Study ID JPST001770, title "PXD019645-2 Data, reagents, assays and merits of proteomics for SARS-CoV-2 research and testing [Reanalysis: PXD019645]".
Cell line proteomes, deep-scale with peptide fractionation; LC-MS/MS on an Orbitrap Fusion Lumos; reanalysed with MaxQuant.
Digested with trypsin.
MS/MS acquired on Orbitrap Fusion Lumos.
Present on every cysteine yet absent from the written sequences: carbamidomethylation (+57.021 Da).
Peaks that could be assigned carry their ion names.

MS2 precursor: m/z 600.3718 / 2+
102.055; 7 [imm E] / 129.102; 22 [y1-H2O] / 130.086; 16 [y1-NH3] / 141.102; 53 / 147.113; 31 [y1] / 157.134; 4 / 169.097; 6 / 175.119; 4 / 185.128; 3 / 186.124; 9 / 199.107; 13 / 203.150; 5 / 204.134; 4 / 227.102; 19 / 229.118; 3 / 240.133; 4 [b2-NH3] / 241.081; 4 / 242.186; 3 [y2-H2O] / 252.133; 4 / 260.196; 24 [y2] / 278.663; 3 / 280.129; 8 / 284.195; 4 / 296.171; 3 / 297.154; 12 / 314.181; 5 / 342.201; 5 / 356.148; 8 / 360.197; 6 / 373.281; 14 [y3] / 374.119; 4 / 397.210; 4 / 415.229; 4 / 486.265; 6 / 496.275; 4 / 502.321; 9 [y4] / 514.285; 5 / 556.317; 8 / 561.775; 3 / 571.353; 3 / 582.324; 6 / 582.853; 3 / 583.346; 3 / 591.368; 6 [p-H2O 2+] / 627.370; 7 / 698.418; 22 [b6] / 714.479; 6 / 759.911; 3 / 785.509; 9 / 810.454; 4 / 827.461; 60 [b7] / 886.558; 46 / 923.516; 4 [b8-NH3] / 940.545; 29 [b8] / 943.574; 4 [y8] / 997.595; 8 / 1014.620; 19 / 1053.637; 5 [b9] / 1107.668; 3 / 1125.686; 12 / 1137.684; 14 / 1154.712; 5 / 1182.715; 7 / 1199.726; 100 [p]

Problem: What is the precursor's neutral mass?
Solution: Taking the proton mass 1.00728 off the m/z and then multiplying by 2 gives 1198.729 Da.

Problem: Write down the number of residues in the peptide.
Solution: Peptide length = 10 residues.

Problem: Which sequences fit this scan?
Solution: QKSIQIELLK (very strong)

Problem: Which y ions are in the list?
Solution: y1, y2, y3, y4 and y8.

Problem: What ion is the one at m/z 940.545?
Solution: The annotation at m/z 940.545 is b8, which stands for the first 8 residues (QKSIQIEL), charge 1+.

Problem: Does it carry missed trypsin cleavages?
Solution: 1 left uncut: after K2.

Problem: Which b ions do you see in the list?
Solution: b6, b7, b8 and b9.